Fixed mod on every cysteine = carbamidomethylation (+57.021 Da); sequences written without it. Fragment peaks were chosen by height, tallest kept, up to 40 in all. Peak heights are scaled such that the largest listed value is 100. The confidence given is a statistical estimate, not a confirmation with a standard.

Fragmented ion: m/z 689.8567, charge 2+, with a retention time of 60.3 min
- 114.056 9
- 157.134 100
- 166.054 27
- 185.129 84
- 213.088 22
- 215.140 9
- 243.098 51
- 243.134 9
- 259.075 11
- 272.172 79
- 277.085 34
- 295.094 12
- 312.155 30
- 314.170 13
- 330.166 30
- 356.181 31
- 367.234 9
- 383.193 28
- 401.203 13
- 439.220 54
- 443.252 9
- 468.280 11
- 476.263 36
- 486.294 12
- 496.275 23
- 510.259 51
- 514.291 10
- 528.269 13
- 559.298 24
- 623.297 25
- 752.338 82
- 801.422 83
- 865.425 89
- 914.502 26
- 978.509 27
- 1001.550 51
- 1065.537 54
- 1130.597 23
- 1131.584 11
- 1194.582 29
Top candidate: ALESLIEM(ox)GFPR - 99%
Bonds covered: 8 of 11; Species: Homo sapiens; Neutral mass: 1377.699 Da
Marked peaks:
y(2) 272.17
y(4) 476.26
y(5) 623.30
y(6) 752.34
y(7) 865.43
y(8) 978.51
y(9) 1065.54
y(10) 1194.58
b(2) 185.13
b(3) 314.17
b(4) 401.20
b(5) 514.29
y(5)-CH4SO 559.30
y(7)-CH4SO 801.42
b(4)-H2O 383.19
b(5)-H2O 496.28
a(2) 157.13
a(5) 486.29
internal LE-CO 215.14
internal LE 243.13
internal EM(ox)-H2O 259.08
internal EM(ox) 277.09
internal LES-H2O 312.16
internal LES 330.17
internal LESL 443.25

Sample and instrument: Source organism: Homo sapiens. Tandem mass spectra were obtained by HCD.